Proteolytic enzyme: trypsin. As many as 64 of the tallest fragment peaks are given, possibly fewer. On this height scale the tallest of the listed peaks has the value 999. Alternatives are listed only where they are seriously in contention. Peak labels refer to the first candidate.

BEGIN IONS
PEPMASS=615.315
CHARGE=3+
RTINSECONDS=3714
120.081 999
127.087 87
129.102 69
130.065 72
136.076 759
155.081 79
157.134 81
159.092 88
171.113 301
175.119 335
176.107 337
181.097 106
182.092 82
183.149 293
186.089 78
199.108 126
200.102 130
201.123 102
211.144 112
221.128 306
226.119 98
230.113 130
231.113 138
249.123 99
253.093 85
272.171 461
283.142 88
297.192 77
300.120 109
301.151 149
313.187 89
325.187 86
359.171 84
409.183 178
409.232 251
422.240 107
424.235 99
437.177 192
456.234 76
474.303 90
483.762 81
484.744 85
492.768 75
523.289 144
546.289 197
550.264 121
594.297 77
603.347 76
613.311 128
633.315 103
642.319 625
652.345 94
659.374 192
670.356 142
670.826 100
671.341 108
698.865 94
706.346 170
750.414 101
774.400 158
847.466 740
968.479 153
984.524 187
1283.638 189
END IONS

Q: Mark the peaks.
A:
120.081	imm(F)
175.119	y1
221.128	a2
231.113	b2-H2O
249.123	b2
283.142	int(TQA-H2O)
300.120	int(PSD)
301.151	int(TQA)
313.187	int(QAL)
359.171	b3-H2O
424.235	y7^2+
437.177	int(PSDH)
474.303	y4
483.762	y8-H2O^2+
492.768	y8^2+
603.347	y5
633.315	y11-H2O^2+
642.319	y11^2+
698.865	y12^2+
750.414	y6
847.466	y7
984.524	y8
1283.638	y11

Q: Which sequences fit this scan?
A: FTQALPSDHPFELVSR
Confidence: almost certain